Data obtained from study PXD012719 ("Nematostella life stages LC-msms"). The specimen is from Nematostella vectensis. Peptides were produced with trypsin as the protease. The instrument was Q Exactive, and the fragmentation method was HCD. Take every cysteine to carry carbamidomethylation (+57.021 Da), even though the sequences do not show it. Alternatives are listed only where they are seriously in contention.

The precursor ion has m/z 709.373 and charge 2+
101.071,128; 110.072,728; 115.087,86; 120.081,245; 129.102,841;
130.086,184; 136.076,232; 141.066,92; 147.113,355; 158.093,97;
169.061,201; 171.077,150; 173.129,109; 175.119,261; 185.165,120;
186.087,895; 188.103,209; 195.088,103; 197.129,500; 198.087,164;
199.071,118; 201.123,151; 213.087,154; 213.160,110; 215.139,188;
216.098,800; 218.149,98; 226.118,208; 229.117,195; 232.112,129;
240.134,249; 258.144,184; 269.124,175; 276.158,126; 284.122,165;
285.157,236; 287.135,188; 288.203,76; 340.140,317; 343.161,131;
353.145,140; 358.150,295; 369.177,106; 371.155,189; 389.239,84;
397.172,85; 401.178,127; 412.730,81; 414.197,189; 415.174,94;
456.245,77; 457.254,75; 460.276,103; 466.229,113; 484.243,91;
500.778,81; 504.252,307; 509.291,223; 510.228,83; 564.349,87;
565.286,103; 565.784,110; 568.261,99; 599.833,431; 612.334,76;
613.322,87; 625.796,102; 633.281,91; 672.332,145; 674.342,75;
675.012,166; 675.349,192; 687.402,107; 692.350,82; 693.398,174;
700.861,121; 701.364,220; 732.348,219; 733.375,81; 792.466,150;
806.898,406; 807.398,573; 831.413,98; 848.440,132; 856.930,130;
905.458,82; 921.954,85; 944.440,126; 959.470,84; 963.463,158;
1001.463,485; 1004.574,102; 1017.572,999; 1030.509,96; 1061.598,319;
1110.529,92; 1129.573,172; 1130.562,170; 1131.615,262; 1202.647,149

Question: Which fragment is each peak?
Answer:
1017.57 y8+
216.10 b2+
1131.62 y9+
175.12 y1+
136.08 imm(Y)
509.29 y8++
188.10 a2+
287.14 b3+
269.12 b3-H2O+
693.40 y5+
1130.56 b10+
198.09 b2-H2O+
792.47 y6+
1202.65 y10+
101.07 imm(Q)
401.18 b4+
700.86 precursor-NH3++
199.07 b2-NH3+
158.09 y1-NH3+
564.35 y4+
500.78 y8-NH3++
288.20 y2+

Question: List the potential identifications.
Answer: NTANPQVEYIIR
Probability correct: 99%

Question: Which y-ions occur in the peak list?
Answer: y1, y2, y4, y5, y6, y8, y9 and y10.